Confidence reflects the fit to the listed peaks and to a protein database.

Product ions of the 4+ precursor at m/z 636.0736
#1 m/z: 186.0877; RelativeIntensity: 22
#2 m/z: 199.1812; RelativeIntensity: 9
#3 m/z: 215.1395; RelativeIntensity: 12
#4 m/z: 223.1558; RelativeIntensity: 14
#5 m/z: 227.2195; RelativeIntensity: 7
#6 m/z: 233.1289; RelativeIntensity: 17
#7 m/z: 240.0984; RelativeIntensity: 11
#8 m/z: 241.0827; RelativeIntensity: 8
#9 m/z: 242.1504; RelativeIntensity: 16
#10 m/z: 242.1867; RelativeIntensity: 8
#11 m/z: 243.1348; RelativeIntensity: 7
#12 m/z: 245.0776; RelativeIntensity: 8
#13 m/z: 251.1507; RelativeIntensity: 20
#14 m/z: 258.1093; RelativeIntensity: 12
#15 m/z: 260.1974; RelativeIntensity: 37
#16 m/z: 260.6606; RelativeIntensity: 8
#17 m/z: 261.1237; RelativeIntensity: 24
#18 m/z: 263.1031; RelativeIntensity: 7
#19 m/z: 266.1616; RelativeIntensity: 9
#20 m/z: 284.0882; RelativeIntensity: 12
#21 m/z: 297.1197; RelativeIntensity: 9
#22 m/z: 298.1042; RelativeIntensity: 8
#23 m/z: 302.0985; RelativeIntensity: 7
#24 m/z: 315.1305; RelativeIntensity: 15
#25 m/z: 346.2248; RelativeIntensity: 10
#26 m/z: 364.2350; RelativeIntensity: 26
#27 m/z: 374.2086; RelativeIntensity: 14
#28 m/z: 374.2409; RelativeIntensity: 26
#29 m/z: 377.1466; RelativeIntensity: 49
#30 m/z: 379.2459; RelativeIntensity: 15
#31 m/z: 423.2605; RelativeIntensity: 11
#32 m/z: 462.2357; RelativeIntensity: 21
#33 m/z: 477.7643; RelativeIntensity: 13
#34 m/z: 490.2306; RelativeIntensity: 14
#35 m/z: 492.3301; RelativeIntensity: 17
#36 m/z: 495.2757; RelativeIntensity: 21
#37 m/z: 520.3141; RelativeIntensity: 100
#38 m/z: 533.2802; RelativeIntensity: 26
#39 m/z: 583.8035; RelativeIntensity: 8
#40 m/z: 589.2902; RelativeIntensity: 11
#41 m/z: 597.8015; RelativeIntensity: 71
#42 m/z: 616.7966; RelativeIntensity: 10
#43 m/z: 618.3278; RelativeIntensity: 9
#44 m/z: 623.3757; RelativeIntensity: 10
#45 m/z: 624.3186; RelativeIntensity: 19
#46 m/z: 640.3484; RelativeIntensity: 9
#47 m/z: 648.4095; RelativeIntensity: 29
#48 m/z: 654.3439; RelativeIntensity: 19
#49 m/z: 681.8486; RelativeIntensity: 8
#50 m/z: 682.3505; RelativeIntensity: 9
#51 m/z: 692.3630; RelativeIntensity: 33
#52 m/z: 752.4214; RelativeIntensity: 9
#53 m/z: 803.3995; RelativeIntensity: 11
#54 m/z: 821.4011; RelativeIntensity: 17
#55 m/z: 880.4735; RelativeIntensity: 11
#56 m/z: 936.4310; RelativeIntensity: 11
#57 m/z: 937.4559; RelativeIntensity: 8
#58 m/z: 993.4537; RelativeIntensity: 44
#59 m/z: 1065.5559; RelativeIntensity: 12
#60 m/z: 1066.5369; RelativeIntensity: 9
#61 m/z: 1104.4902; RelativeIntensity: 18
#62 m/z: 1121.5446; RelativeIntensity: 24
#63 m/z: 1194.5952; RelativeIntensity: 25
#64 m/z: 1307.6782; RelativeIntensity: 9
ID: KHIIMEQGQEILQGDEGDPYLK (0.99)
Precursor mass error: +2.8 ppm
Bond coverage: 15 of 21
Protein: Cofilin-1 (cfl1, Q6TH32)
Position in protein: 46-67
Organism: Danio rerio
Order not shown by the fragments: K1-H2, E6-Q7, G8-Q9, L12-Q13, G17-D18, L21-K22
Annotated peaks:
#1 m/z: 186.0877; RelativeIntensity: 22; ion: QG internal
#2 m/z: 199.1812; RelativeIntensity: 9; ion: ?
#3 m/z: 215.1395; RelativeIntensity: 12; ion: EI-CO internal
#4 m/z: 223.1558; RelativeIntensity: 14; ion: HI-CO internal
#5 m/z: 227.2195; RelativeIntensity: 7; ion: ?
#6 m/z: 233.1289; RelativeIntensity: 17; ion: PY-CO internal
#7 m/z: 240.0984; RelativeIntensity: 11; ion: EQ-H2O internal
#8 m/z: 241.0827; RelativeIntensity: 8; ion: ?
#9 m/z: 242.1504; RelativeIntensity: 16; ion: LQ internal
#10 m/z: 242.1867; RelativeIntensity: 8; ion: y2-H2O
#11 m/z: 243.1348; RelativeIntensity: 7; ion: EI internal
#12 m/z: 245.0776; RelativeIntensity: 8; ion: DE internal
#13 m/z: 251.1507; RelativeIntensity: 20; ion: HI internal
#14 m/z: 258.1093; RelativeIntensity: 12; ion: EQ internal
#15 m/z: 260.1974; RelativeIntensity: 37; ion: y2
#16 m/z: 260.6606; RelativeIntensity: 8; ion: y4^2
#17 m/z: 261.1237; RelativeIntensity: 24; ion: PY internal
#18 m/z: 263.1031; RelativeIntensity: 7; ion: ?
#19 m/z: 266.1616; RelativeIntensity: 9; ion: b2
#20 m/z: 284.0882; RelativeIntensity: 12; ion: GDE-H2O internal
#21 m/z: 297.1197; RelativeIntensity: 9; ion: EQG-H2O internal
#22 m/z: 298.1042; RelativeIntensity: 8; ion: ?
#23 m/z: 302.0985; RelativeIntensity: 7; ion: GDE internal
#24 m/z: 315.1305; RelativeIntensity: 15; ion: EQG internal
#25 m/z: 346.2248; RelativeIntensity: 10; ion: ?
#26 m/z: 364.2350; RelativeIntensity: 26; ion: HII internal
#27 m/z: 374.2086; RelativeIntensity: 14; ion: PYL internal
#28 m/z: 374.2409; RelativeIntensity: 26; ion: ?
#29 m/z: 377.1466; RelativeIntensity: 49; ion: ?
#30 m/z: 379.2459; RelativeIntensity: 15; ion: b3
#31 m/z: 423.2605; RelativeIntensity: 11; ion: y3
#32 m/z: 462.2357; RelativeIntensity: 21; ion: ?
#33 m/z: 477.7643; RelativeIntensity: 13; ion: ?
#34 m/z: 490.2306; RelativeIntensity: 14; ion: ?
#35 m/z: 492.3301; RelativeIntensity: 17; ion: b4
#36 m/z: 495.2757; RelativeIntensity: 21; ion: HIIM internal
#37 m/z: 520.3141; RelativeIntensity: 100; ion: y4
#38 m/z: 533.2802; RelativeIntensity: 26; ion: b9^2
#39 m/z: 583.8035; RelativeIntensity: 8; ion: ?
#40 m/z: 589.2902; RelativeIntensity: 11; ion: b10-NH3^2
#41 m/z: 597.8015; RelativeIntensity: 71; ion: b10^2
#42 m/z: 616.7966; RelativeIntensity: 10; ion: ?
#43 m/z: 618.3278; RelativeIntensity: 9; ion: ?
#44 m/z: 623.3757; RelativeIntensity: 10; ion: b5
#45 m/z: 624.3186; RelativeIntensity: 19; ion: ?
#46 m/z: 640.3484; RelativeIntensity: 9; ion: ?
#47 m/z: 648.4095; RelativeIntensity: 29; ion: ?
#48 m/z: 654.3439; RelativeIntensity: 19; ion: b11^2
#49 m/z: 681.8486; RelativeIntensity: 8; ion: ?
#50 m/z: 682.3505; RelativeIntensity: 9; ion: ?
#51 m/z: 692.3630; RelativeIntensity: 33; ion: y6
#52 m/z: 752.4214; RelativeIntensity: 9; ion: ?
#53 m/z: 803.3995; RelativeIntensity: 11; ion: y7-H2O
#54 m/z: 821.4011; RelativeIntensity: 17; ion: y7
#55 m/z: 880.4735; RelativeIntensity: 11; ion: b7
#56 m/z: 936.4310; RelativeIntensity: 11; ion: y8
#57 m/z: 937.4559; RelativeIntensity: 8; ion: ?
#58 m/z: 993.4537; RelativeIntensity: 44; ion: y9
#59 m/z: 1065.5559; RelativeIntensity: 12; ion: b9
#60 m/z: 1066.5369; RelativeIntensity: 9; ion: ?
#61 m/z: 1104.4902; RelativeIntensity: 18; ion: y10-NH3
#62 m/z: 1121.5446; RelativeIntensity: 24; ion: ?
#63 m/z: 1194.5952; RelativeIntensity: 25; ion: b10
#64 m/z: 1307.6782; RelativeIntensity: 9; ion: b11

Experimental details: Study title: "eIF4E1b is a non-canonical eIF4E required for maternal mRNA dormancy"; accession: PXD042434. Taxonomy: Danio rerio. Enzyme used for proteolysis: trypsin. MS2 fragmentation method: HCD.